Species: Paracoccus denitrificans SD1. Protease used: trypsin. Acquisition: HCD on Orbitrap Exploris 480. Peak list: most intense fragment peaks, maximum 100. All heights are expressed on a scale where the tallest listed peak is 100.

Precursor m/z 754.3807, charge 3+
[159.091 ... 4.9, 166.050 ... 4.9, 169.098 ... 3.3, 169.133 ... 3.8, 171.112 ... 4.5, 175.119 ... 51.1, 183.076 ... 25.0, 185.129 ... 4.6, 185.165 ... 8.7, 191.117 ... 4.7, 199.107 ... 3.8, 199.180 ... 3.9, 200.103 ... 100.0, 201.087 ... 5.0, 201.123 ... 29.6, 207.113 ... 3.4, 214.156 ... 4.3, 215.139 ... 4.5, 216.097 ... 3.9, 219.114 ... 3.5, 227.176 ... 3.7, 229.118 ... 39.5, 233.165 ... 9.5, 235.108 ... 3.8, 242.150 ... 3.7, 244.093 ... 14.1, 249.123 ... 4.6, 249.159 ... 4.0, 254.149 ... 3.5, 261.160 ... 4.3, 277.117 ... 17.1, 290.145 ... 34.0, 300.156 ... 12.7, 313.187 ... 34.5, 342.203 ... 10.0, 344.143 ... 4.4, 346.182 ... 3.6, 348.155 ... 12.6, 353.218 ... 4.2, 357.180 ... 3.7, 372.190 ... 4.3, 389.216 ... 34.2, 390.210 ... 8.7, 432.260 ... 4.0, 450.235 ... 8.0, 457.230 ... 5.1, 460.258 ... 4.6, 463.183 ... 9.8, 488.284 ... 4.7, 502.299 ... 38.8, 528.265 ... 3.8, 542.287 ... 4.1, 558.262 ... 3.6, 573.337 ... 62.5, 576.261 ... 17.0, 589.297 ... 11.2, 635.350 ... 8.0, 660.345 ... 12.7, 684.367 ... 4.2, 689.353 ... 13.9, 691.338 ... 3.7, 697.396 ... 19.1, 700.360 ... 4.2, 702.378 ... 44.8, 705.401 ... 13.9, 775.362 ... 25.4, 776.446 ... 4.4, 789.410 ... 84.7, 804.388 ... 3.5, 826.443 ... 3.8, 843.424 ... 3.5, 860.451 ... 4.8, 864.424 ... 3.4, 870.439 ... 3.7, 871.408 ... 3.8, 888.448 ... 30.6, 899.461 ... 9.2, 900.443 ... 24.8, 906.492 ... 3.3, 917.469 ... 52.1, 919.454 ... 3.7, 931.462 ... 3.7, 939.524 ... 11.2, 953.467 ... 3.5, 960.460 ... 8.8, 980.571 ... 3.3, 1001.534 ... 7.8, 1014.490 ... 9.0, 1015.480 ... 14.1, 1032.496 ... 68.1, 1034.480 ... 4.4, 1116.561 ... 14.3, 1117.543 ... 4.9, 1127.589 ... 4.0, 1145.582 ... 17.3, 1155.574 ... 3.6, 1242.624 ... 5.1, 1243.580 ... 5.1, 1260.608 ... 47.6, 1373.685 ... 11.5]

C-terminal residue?
Residue: arginine (R).

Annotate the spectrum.
175.119,y1
183.076,b2-NH3
185.129,internal-AL
199.180,internal-LL-CO
200.103,b2
201.087,internal-EA
201.123,internal-DL-CO
214.156,internal-QI-CO
216.097,internal-QS
227.176,internal-LL
229.118,internal-DL
233.165,internal-IF-CO
242.150,internal-QI
244.093,internal-DQ
249.123,internal-FE-CO
261.160,internal-IF
277.117,internal-FE
290.145,y2
300.156,internal-ADL
313.187,b3
342.203,internal-DLL
344.143,internal-DLD
348.155,internal-FEA
357.180,internal-LDQ
372.190,y3-NH3
389.216,y3
432.260,a4
450.235,y8-H2O^2+
457.230,internal-DLLD
460.258,b4
463.183,internal-FEAD
502.299,y4
573.337,y5
589.297,b5
684.367,y6-H2O
702.378,y6
775.362,b7
789.410,y7
860.451,a8
870.439,b8-H2O
888.448,b8
899.461,y8-H2O
900.443,y8-NH3
917.469,y8
1001.534,b9
1014.490,y9-H2O
1032.496,y9
1116.561,b10
1145.582,y10
1243.580,y11-NH3
1260.608,y11
1373.685,y12

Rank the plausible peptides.
#1 AQIFEADLLDLDQSEALVDR (prob. 0.99)

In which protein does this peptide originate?
Short-chain dehydrogenase/reductase SDR (Pden_2311, A1B4F8), residues 52 to 71.

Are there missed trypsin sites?
Zero.